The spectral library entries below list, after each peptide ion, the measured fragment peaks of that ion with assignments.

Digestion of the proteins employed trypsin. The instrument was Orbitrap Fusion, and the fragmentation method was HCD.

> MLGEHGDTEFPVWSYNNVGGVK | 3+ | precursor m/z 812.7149
-----
    159.092/77 [immonium W]
    169.133/45 [int PV-CO]
    173.461/34
    187.144/6
    197.128/21 [int PV]
    217.136/12 [a2]
    245.130/7 [b2]
    257.091/6
    274.118/7 [int WS]
    303.202/8 [y3]
    360.224/32 [y4]
    383.207/7 [int PVW]
    459.292/13 [y5]
    485.700/6 [b9 2+]
    545.237/8
    553.766/8 [y10-NH3 2+]
    559.233/8 [b10 2+]
    562.781/6
    568.253/9 [b5]
    573.334/14 [y6]
    607.760/13 [b11 2+]
    634.301/7
    634.547/5
    635.051/5
    660.339/14 [y12 2+]
    687.377/28 [y7]
    691.389/5
    700.637/5
    700.887/5
    701.140/11
    701.389/14
    711.384/5
    712.383/6
    740.301/7 [b7]
    850.439/38 [y8]
    854.452/13
    873.334/6
    937.471/83 [y9]
    941.483/26
    943.403/5
    952.378/8 [b9-H2O]
    970.391/45 [b9]
    974.404/9
    986.421/6
    989.212/5
    1089.466/16 [a10]
    1099.450/8 [b10-H2O]
    1105.539/9 [y10-H2O]
    1106.528/6 [y10-NH3]
    1117.458/100 [b10]
    1121.471/25
    1123.548/91 [y10]
    1127.562/32
    1214.508/5 [b11]
    1222.617/15 [y11]
    1226.625/7
    1285.584/6 [a12]
    1286.585/7 [a12 isotope]
    1313.578/44 [b12]
    1317.585/11
    1318.594/12
    1319.661/15 [y12]
    1323.679/6
    1439.620/5
-----
Conf.: confident

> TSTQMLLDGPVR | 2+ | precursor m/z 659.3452
-----
    120.081/9
    129.102/14
    130.086/9
    136.076/12
    143.118/21
    147.113/19
    155.045/11
    161.092/15 [a2]
    171.076/11 [b2-H2O]
    171.113/10
    172.071/52
    174.078/9
    175.081/17
    175.119/27 [y1]
    189.087/16 [b2]
    199.180/88
    201.123/14
    212.103/11
    227.175/27
    229.118/12
    230.113/29
    242.149/12
    272.124/11 [b3-H2O]
    284.087/16
    284.197/45
    286.139/14 [int LDG]
    301.114/82
    303.121/15
    303.202/32
    304.124/31
    369.286/9
    375.199/12
    382.172/11
    383.156/9
    400.182/22 [b4-H2O]
    416.286/27
    428.261/100 [y4]
    543.288/33 [y5]
    656.372/52 [y6]
    687.439/30
    690.449/10
    769.455/62 [y7]
    772.465/10
    816.481/42
    819.491/13
    900.496/56 [y8]
    904.508/11
    915.460/13
    915.550/53
    916.464/21
    918.470/13
    919.475/23
    920.478/26
    920.569/11
    962.430/10
    1014.617/31
    1028.553/20 [y9]
    1085.568/13
    1086.570/28
    1089.580/26
    1090.583/35
    1091.586/36
    1094.595/12
    1129.602/10 [y10]
-----
Conf.: confident

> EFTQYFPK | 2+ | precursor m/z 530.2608
-----
    102.055/5 [a1]
    110.071/6
    119.081/4
    120.081/46 [immonium F]
    129.102/18 [y1-H2O]
    130.086/10 [y1-NH3]
    136.076/19 [immonium Y]
    143.118/4
    147.113/23 [y1]
    157.133/5
    173.465/4
    175.119/9
    185.165/8
    186.090/4
    187.144/40
    190.154/5
    197.128/5
    201.123/5
    212.103/8 [int TQ-H2O]
    213.160/4
    215.139/19
    217.133/3
    226.155/14 [y2-H2O]
    230.113/21 [int TQ]
    231.113/37
    233.129/4
    243.134/5
    244.165/100 [y2]
    249.123/45 [a2]
    249.160/12
    259.108/13 [b2-H2O]
    260.197/6
    277.118/6 [b2]
    277.155/5
    314.150/4
    332.676/4
    342.145/8
    353.166/8
    359.171/15
    360.155/12 [b3-H2O]
    383.692/4 [y6-NH3 2+]
    391.234/30 [y3]
    392.205/4 [y6 2+]
    393.177/11 [int TQY]
    408.740/3
    470.203/17
    473.758/5
    488.213/10 [b4-H2O]
    503.736/9
    512.250/4
    554.297/29 [y4]
    633.266/3
    636.309/12
    651.276/6 [b5-H2O]
    665.329/15 [y5-NH3]
    682.355/18 [y5]
    732.349/4
    749.391/5
    783.403/33 [y6]
    820.429/7
    842.422/6
    844.429/5
    845.432/11
    850.410/4
-----
Conf.: confident

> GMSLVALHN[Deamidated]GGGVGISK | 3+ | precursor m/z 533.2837
-----
    136.076/61
    141.066/28
    143.118/16
    147.113/46 [y1]
    155.118/13
    157.133/20
    159.076/14
    159.092/13
    161.074/100 [a2]
    171.113/13
    173.128/94
    173.465/24
    175.119/25
    183.113/18
    185.165/43
    189.069/43 [b2]
    191.118/50
    200.139/21
    201.123/72
    213.159/24
    217.137/42
    219.113/15
    221.084/13
    229.118/13
    234.145/61 [y2]
    251.150/16
    258.090/31 [b3-H2O]
    276.101/34 [b3]
    283.144/13
    300.191/33 [int SLV]
    322.187/12 [int ALH]
    334.139/25
    343.179/17
    371.228/35 [int SLVA]
    375.224/37
    404.250/23 [y4]
    463.737/47 [y10 2+]
    520.279/15 [y11 2+]
    553.319/37
    555.797/35 [y12 2+]
    605.331/48 [y13 2+]
    620.280/28
    621.366/13
    623.290/16
    661.872/20 [y14 2+]
    663.378/15
    674.382/42 [y8]
    690.417/22
    705.389/61 [y15 2+]
    733.364/16
    735.373/12
    736.379/16
    749.439/61
    789.408/61 [y9]
    792.417/40
    823.410/29
    848.392/16
    850.397/18
    851.400/52
    864.464/28
    926.465/40 [y10]
    929.475/29
    977.543/22
    1063.550/14
-----
Conf.: confident